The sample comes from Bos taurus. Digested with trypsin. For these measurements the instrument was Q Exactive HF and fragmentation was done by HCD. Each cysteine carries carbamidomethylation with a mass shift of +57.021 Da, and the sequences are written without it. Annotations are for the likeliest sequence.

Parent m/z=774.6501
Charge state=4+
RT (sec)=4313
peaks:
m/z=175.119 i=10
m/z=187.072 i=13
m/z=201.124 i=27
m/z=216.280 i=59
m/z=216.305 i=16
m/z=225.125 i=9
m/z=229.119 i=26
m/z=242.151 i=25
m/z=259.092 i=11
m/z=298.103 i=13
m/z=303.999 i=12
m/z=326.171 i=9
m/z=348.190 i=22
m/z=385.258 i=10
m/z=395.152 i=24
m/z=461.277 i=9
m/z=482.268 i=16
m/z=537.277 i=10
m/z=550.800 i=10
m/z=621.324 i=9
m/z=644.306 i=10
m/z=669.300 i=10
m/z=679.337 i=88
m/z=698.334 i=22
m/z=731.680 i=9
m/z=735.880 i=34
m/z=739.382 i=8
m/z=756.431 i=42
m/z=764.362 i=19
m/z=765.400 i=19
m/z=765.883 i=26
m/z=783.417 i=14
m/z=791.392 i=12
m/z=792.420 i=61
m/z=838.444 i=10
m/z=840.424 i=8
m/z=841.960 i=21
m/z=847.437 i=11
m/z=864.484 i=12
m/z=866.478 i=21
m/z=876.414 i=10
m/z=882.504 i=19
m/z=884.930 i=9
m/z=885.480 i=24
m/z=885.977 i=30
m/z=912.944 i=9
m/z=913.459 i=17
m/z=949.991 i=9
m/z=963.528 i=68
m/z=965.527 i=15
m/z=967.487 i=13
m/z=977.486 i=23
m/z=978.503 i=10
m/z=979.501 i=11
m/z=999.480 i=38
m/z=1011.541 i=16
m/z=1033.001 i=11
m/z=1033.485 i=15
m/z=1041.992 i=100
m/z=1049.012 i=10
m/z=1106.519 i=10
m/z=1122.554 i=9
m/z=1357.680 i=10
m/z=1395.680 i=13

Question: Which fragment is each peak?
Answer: 175.12 (y1), 326.17 (internal PVE), 385.26 (y3), 395.15 (internal PCH), 482.27 (y9^2), 550.80 (y10^2), 679.34 (y12^2), 698.33 (b13-H2O^2), 735.88 (y13^2), 765.40 (b7-H2O), 783.42 (b7), 792.42 (y14^2), 841.96 (y15^2), 864.48 (b8-H2O), 866.48 (y8), 882.50 (b8), 885.48 (y16^2), 885.98 (y16^2 isotope), 949.99 (y17^2), 963.53 (y9), 978.50 (y18^2), 1011.54 (b9), 1122.55 (b10-H2O), 1357.68 (y12), 1395.68 (b13-H2O)

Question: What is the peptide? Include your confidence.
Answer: ETVKPVEVEEGESVILPCHPPPSAEPLR [99%]

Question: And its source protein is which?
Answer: Neural cell adhesion molecule L1 (L1CAM, A0A3Q1MLS9), residues 279 to 306.